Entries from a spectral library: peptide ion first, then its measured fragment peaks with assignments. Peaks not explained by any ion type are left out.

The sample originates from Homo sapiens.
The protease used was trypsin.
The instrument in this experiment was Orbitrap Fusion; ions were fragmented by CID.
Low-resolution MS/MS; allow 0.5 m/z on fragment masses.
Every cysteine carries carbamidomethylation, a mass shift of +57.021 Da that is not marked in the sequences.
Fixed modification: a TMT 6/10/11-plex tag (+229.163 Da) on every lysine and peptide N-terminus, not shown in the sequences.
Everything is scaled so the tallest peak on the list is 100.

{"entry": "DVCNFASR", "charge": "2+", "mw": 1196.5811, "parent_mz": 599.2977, "x": [344.9, 479.9, 480.9, 576.9, 589.8, 717.9, 853.0, 865.0, 866.0, 936.0, 937.0, 1023.0], "relInt": [6, 77, 20, 10, 24, 100, 13, 10, 6, 17, 6, 11], "assignment": ["b1+", "y4+", "y4+ M+1", "y5-NH3+", "p-H2O++", "b4+", "y7+", "b5+", "b5+ M+1", "b6+", "b6+ M+1", "b7+"]}
Posterior probability: 0.90